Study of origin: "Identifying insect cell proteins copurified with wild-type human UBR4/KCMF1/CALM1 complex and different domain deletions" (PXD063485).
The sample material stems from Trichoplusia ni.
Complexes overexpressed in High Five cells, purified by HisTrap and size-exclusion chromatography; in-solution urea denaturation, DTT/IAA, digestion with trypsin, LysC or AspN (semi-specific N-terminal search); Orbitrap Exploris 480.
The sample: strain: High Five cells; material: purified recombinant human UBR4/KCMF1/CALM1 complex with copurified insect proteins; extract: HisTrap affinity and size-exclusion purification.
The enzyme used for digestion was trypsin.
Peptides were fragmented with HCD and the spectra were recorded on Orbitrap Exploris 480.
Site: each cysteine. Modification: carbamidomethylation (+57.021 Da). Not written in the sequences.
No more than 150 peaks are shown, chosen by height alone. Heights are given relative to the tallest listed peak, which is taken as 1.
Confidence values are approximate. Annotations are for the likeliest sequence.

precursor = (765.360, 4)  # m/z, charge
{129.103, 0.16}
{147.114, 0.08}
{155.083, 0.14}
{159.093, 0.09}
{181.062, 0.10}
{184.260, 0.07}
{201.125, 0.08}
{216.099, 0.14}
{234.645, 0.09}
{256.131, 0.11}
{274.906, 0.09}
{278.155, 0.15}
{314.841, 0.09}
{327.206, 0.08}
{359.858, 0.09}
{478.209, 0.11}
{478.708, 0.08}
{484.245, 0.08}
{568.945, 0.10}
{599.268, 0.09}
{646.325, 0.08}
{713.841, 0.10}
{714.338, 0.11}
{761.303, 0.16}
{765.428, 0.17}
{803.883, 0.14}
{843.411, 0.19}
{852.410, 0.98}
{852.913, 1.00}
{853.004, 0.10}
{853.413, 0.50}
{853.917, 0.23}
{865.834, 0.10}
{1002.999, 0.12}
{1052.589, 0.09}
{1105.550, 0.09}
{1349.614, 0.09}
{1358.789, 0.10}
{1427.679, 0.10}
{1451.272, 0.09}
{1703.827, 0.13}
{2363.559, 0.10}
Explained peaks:
147.11 → y1
278.16 → y2
1105.55 → y8
1349.61 → y10
803.88 → y13++
1703.83 → y14
852.41 → y14++
1003.00 → y17++
216.10 → b2
761.30 → b7
129.10 → y1-H2O
843.41 → y14-H2O++
155.08 → internal GP
201.13 → internal TV
256.13 → internal PGT
484.25 → internal PGTVE
599.27 → internal PGTVED
159.09 → Imm-W
852.91 → y14++ isotope
853.41 → y14++ 2nd isotope
853.92 → y14++ 3rd isotope
Candidates, best first:
* TNEETEGPPVSTIPGTVEDWLREQDMK, 0.90
Molecular formula: C130H204N34O49S; Calculated mass: 3057.4237 Da; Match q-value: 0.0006; From protein: Venom dipeptidyl peptidase 4 (LOC113501552, A0A7E5WD01); Protein positions: 699-725; Protein's organism: Trichoplusia ni; Neutral mass: 3057.411 Da